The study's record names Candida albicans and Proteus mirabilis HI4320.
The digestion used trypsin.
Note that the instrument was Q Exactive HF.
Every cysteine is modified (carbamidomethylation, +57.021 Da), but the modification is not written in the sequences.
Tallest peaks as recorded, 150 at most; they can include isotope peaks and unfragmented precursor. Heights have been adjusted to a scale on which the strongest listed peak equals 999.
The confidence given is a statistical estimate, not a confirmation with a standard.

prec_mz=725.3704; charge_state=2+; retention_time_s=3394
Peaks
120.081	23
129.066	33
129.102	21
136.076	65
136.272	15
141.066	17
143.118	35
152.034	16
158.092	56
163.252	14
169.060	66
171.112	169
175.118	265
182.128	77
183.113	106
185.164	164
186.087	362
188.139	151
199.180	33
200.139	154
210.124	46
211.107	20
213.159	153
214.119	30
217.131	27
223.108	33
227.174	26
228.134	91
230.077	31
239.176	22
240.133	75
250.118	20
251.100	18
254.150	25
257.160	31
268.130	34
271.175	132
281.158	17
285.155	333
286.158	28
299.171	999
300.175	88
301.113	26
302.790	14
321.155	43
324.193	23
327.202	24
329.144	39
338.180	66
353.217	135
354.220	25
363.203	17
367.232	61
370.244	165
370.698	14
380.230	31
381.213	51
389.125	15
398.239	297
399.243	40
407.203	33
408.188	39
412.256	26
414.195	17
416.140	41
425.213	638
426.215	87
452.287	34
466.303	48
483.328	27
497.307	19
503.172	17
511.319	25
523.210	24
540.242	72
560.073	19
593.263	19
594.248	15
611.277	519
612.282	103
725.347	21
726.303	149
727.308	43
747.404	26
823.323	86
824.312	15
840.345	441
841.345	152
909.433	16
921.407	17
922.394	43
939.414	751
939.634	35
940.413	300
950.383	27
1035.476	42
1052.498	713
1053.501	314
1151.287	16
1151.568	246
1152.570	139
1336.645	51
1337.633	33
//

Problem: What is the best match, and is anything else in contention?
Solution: IGQVIVNDADSYR
Chance of being right: 99%
Runners-up: -

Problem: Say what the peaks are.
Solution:
136.076 → imm Y
143.118 → a2
158.092 → y1-NH3
171.112 → b2
175.118 → y1
185.164 → int(VI-CO)
186.087 → int(GQ)
200.139 → int(QV-CO)
213.159 → int(VI)
214.119 → int(VN)
223.108 → int(SY-CO)
228.134 → int(QV)
230.077 → int(ND)
251.100 → int(SY)
271.175 → a3
281.158 → b3-H2O
285.155 → int(GQV)
286.158 → int(GQV) isotope
299.171 → b3
300.175 → b3 isotope
301.113 → int(NDA)
321.155 → y2-NH3
327.202 → int(IVN)
329.144 → int(VND)
338.180 → y2
370.244 → a4
380.230 → b4-H2O
381.213 → b4-NH3
398.239 → b4
399.243 → b4 isotope
407.203 → y3-H2O
408.188 → y3-NH3
416.140 → int(NDAD)
425.213 → y3
426.215 → y3 isotope
483.328 → a5
511.319 → b5
523.210 → y4-NH3
540.242 → y4
593.263 → y5-H2O
594.248 → y5-NH3
611.277 → y5
612.282 → y5 isotope
823.323 → y7-NH3
840.345 → y7
841.345 → y7 isotope
921.407 → y8-H2O
922.394 → y8-NH3
939.414 → y8
940.413 → y8 isotope
1035.476 → y9-NH3
1052.498 → y9
1053.501 → y9 isotope
1151.568 → y10
1152.570 → y10 isotope
1336.645 → y12

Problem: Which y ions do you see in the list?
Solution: y1, y2, y3, y4, y5, y7, y8, y9, y10 and y12.